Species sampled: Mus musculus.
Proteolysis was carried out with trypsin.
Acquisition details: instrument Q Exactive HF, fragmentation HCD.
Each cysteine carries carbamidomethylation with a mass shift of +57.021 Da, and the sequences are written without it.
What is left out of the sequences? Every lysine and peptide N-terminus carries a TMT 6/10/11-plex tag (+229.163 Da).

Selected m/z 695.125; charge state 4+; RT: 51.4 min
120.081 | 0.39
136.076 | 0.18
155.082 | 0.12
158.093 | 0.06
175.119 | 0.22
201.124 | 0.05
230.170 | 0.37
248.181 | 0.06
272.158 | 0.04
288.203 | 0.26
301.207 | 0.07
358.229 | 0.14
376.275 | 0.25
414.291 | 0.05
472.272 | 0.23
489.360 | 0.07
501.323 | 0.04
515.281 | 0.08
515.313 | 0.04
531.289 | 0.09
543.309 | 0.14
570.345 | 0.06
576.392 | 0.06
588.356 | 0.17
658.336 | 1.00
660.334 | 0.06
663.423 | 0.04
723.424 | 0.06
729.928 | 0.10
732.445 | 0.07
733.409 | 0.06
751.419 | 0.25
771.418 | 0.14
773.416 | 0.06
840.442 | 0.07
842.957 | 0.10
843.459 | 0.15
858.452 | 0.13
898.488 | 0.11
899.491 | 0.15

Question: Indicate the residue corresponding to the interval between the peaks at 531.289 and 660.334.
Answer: The two peaks differ by 129.045; this matches glutamate (E), residue mass 129.043.

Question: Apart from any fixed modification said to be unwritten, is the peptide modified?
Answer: Yes, it has oxidation on M8.

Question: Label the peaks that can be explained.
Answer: y1 at 175.119, y2 at 288.203, y4 at 531.289, y5 at 660.334, y6 at 773.416, y10++ at 729.928, b1 at 358.229, b2 at 472.272, b3 at 543.309, b4 at 658.336, b5 at 771.418, b6 at 858.452, y1-NH3 at 158.093, y12-NH3++ at 842.957, b6-H2O at 840.442, a3 at 515.313, internal IS at 201.124, cleaved tag at 230.170, y12-NH3++ 13C at 843.459

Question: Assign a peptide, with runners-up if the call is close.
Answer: QNADISAM[+15.9949]QDTINKLENELR
Conf.: 90%

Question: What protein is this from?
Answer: Neurofilament light polypeptide (Nefl, P08551), residues 341 to 360.

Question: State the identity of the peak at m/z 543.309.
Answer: The ion b3 gives the peak at m/z 543.309; it corresponds to the first 3 residues (QNA), charge 1+.

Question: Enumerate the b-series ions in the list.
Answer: b1, b2, b3, b4, b5 and b6.